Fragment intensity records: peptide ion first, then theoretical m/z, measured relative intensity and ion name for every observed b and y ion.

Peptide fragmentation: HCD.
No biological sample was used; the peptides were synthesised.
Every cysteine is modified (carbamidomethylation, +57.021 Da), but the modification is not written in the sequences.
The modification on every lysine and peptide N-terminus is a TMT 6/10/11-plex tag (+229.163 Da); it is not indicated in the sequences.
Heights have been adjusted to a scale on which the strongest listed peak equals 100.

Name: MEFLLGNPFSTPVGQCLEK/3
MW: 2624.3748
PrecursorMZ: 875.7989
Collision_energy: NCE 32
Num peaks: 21
376.276 46 y1
490.253 6 b2
505.318 26 y2
580.321 58 y8^2
618.402 18 y3
630.845 11 y9^2
637.322 14 b3
750.406 53 b4
778.433 34 y4
796.421 9 y12^2
863.490 31 b5
906.492 11 y5
920.511 28 b6
963.513 47 y6
1034.554 100 b7
1062.582 8 y7
1159.634 86 y8
1278.675 9 b9
1347.714 15 y10
1466.755 7 b11
1494.782 6 y11

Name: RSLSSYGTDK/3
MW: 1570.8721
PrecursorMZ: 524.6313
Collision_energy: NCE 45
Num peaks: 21
193.639 13 b1^2
237.155 12 b2^2
246.155 2 y2^2
337.213 6 b4^2
376.276 100 y1
380.729 10 b5^2
386.271 11 b1
462.261 6 b6^2
473.303 3 b2
490.772 6 b7^2
491.303 43 y2
592.350 18 y3
598.809 10 b9^2
649.372 42 y4
673.419 5 b4
760.451 10 b5
812.435 6 y5
899.467 3 y6
923.515 3 b6
980.536 5 b7
1196.611 6 b9

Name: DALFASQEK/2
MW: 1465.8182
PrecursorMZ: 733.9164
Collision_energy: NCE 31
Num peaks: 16
345.197 70 b1
376.276 63 y1
416.234 73 b2
505.318 31 y2
529.318 100 b3
633.377 28 y3
676.387 76 b4
720.409 76 y4
747.424 59 b5
791.446 83 y5
834.456 25 b6
938.514 89 y6
962.514 20 b7
1051.599 35 y7
1091.557 32 b8
1122.636 45 y8

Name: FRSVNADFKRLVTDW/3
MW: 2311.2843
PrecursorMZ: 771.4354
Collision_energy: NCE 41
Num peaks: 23
205.097 65 y1
267.173 19 b2^2
310.690 7 b3^2
320.124 32 y2
377.239 31 b1
417.245 15 b5^2
421.172 4 y3
452.764 7 b6^2
510.277 100 b7^2
533.340 31 b2
620.372 14 b3
647.379 97 y8^2
704.893 5 y9^2
719.440 10 b4
740.411 11 y10^2
762.440 21 b9^2
833.483 11 b5
840.491 8 b10^2
890.483 10 y13^2
904.520 13 b6
968.534 29 y14^2
1019.547 100 b7
1166.616 7 b8

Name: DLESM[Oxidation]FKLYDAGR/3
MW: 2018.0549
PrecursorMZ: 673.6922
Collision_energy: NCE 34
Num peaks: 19
175.119 26 y1
232.140 3 y2
303.178 100 y3
345.197 30 b1
418.204 6 y4
458.281 16 b2
526.309 3 y7^2
581.268 6 y5
587.324 23 b3
599.843 6 y8^2
663.362 6 b7^2
674.356 26 b4
694.352 7 y6
821.391 4 b5
837.940 1 y12^2
858.950 4 b10^2
922.979 3 b12^2
1051.610 1 y7
1198.678 1 y8

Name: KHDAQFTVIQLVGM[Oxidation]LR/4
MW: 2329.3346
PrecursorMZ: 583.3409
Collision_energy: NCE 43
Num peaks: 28
175.119 17 y1
280.509 6 b3^3
288.203 6 y2
294.218 2 b1^2
296.168 1 y5^2
304.189 6 b4^3
346.875 12 b5^3
362.747 8 b2^2
420.261 78 b3^2
429.580 5 b7^3
435.238 1 y3
455.779 37 b4^2
492.260 30 y4
519.808 100 b5^2
587.428 5 b1
591.328 26 y5
593.343 60 b6^2
643.867 57 b7^2
693.401 27 b8^2
704.412 14 y6
724.487 1 b2
749.943 6 b9^2
813.972 1 b10^2
832.471 7 y7
839.514 3 b3
910.551 1 b4
945.555 1 y8
1038.610 1 b5

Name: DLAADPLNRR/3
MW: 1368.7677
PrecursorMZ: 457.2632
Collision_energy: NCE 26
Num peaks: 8
175.119 2 y1
328.204 100 y5^2
345.197 1 b1
458.281 1 b2
513.296 1 y9^2
529.318 2 b3
600.355 2 b4
715.382 42 b5

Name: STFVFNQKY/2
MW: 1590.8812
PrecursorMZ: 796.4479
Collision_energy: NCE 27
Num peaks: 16
182.081 3 y1
317.202 24 b1
418.250 27 b2
539.339 27 y2
565.318 45 b3
664.387 63 b4
667.398 22 y3
705.911 100 b8^2
781.441 50 y4
811.455 36 b5
925.498 16 b6
928.509 69 y5
1027.577 32 y6
1053.557 17 b7
1174.646 27 y7
1275.693 27 y8

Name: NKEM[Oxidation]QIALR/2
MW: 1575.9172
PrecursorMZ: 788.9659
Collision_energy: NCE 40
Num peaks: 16
175.119 100 y1
288.203 7 y2
344.213 17 b1
359.240 14 y3
472.324 13 y4
489.278 2 b4^2
553.307 9 b5^2
600.383 22 y5
609.849 5 b6^2
645.368 8 b7^2
701.471 20 b2
747.418 2 y6
830.514 25 b3
1105.608 3 b5
1218.692 3 b6
1289.729 2 b7

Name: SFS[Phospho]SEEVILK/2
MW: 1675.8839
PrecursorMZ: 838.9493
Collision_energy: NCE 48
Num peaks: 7
317.202 100 b1
376.276 100 y1
464.271 30 b2
489.360 59 y2
602.444 30 y3
701.512 10 y4
830.555 4 y5